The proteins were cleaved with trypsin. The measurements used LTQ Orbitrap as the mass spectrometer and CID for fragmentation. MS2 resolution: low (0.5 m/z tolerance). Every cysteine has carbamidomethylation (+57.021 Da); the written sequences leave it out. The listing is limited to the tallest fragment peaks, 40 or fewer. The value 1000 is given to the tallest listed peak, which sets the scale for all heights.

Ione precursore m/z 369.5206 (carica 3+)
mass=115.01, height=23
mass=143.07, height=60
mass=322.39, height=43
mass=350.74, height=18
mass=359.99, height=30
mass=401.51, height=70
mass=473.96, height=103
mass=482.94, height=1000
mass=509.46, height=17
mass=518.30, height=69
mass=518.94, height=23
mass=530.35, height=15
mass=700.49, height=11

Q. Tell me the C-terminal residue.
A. Arginine (R)

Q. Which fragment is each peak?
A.
- 530.35: y4
- 700.49: y6 +AV
- 401.51: y7++ +T
- 482.94: y8++ +Y
- 322.39: y8+++
- 518.30: y9++ +A
- 143.07: b2 +AA
- 473.96: y8-H2O++
- 115.01: a2

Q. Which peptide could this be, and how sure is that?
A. AAYTAVMSHR (99%)

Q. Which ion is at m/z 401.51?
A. The peak at m/z 401.51 is the ion y7++, which here means the last 7 residues (TAVMSHR), charge 2+.

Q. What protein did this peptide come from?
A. Enolase (eno, B5ZNA1, Rhizobium leguminosarum), residues 356 to 365.

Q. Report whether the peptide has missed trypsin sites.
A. No.